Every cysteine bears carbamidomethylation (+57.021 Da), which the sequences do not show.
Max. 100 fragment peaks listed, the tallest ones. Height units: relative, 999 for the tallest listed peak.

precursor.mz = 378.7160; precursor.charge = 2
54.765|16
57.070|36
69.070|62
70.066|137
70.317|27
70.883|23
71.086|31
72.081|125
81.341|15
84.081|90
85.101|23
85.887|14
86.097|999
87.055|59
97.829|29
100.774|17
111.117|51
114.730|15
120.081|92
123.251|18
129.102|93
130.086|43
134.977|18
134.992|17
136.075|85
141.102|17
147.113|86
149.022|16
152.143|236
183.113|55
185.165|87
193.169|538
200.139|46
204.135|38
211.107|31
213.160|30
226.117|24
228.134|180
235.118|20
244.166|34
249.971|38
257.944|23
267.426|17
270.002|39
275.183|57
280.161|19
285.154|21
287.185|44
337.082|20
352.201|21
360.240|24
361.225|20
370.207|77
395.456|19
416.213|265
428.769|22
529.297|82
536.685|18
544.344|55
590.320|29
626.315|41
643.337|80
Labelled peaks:
m/z 70.066: immonium P
m/z 84.081: immonium K-NH3
m/z 86.097: immonium L/I
m/z 87.055: immonium N
m/z 129.102: y1-H2O
m/z 130.086: y1-NH3
m/z 147.113: y1
m/z 200.139: a2
m/z 204.135: y2
m/z 211.107: b2-NH3
m/z 228.134: b2
m/z 416.213: y4
m/z 529.297: y5
m/z 626.315: y6-NH3
m/z 643.337: y6
Ranked matches:
1. INLPS(fo)GK, 0.85
2. something else, 0.15
Mods: formylation on S5
Elemental formula: C33H57N9O11
Mass error: -0.4 ppm
Matched intensity: 49%
Order not shown by the fragments: P4-S5

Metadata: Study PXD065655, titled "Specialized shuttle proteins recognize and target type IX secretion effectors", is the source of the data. Sample origin: Flavobacterium johnsoniae. Conditions of this sample: strain: CJ1827 (streptomycin-resistant derivative of ATCC 17061); material: cell lysate; medium: Casitone Yeast Extract (CYE); extract: anti-GFP co-immunoprecipitation after DSSO cross-linking. The digest was prepared with trypsin. Spectra from Q Exactive Plus. These are deconvoluted peaks, so an ion of higher charge, the precursor included, can appear at its 1+ m/z.